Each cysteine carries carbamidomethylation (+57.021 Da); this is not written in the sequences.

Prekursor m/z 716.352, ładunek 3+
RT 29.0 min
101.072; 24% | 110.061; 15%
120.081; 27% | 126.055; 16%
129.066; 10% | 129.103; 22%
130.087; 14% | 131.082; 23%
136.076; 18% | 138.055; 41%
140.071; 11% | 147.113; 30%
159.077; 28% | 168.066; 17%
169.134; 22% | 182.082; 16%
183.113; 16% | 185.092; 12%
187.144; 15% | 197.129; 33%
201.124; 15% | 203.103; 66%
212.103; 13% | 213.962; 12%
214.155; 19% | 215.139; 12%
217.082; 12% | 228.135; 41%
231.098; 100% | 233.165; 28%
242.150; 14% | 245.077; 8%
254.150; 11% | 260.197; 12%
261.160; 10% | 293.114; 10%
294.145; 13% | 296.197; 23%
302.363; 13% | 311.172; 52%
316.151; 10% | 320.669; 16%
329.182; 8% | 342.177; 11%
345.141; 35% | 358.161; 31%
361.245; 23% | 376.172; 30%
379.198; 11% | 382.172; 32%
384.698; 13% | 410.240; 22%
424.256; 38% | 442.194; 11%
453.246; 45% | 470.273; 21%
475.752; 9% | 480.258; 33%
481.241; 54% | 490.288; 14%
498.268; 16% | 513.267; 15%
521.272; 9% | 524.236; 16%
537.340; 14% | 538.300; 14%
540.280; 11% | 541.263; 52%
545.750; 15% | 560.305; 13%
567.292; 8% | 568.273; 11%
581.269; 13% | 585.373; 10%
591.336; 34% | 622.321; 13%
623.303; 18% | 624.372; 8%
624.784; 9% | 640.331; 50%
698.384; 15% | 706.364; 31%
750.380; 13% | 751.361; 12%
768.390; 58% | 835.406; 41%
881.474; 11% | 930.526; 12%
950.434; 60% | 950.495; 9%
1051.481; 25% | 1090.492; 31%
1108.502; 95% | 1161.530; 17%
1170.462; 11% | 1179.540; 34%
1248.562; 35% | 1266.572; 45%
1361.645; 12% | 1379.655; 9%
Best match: TENPVVQISAGTDEDTETIK, probability 0.99
Chemical formula: C89H147N23O38
Calculated monoisotopic mass: 2146.0277 Da
Share of listed intensity explained: 69%
Bonds covered: 18 of 19
Organism: Legionella pneumophila
Precursor neutral mass: 2146.034 Da
Termini: one end was not made by the enzyme
Residues the ladder does not order: T1-E2
Assignments: 101.072: Q immonium, 129.066: int(AG), 129.103: y1-H2O, 130.087: y1-NH3, 131.082: int(SA-CO), 147.113: y1, 159.077: int(SA), 169.134: int(PV-CO), 183.113: int(IS-H2O), 187.144: int(TI-CO), 197.129: int(PV), 201.124: int(IS), 203.103: a2, 212.103: int(NP), 214.155: int(QI-CO), 215.139: int(TI), 217.082: int(TD), 228.135: int(VQ), 231.098: b2, 242.150: int(QI), 245.077: int(DE), 260.197: y2, 296.197: int(PVV), 311.172: int(NPV), 329.182: int(QIS), 345.141: b3, 361.245: y3, 410.240: int(NPVV), 424.256: int(PVVQ), 442.194: b4, 490.288: y4, 513.267: a5, 524.236: b5-NH3, 537.340: int(PVVQI), 541.263: b5, 545.750: y10-H2O++, 581.269: y11-H2O++, 591.336: y5, 622.321: b6-H2O, 623.303: b6-NH3, 624.372: int(PVVQIS), 624.784: y12-H2O++, 640.331: b6, 706.364: y6, 750.380: b7-H2O, 751.361: b7-NH3, 768.390: b7, 835.406: y7, 881.474: b8, 950.434: y8, 950.495: b9-H2O, 1051.481: y9, 1090.492: y10-H2O, 1108.502: y10, 1161.530: y11-H2O, 1179.540: y11, 1248.562: y12-H2O, 1266.572: y12, 1361.645: y13-H2O, 1379.655: y13

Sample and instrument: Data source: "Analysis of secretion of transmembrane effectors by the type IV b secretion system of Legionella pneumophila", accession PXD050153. The biological source of the sample is Legionella pneumophila. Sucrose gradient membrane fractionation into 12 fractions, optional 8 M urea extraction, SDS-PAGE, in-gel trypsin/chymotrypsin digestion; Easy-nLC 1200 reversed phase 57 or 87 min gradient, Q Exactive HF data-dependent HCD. Protease used: trypsin. Fragmentation was done with HCD.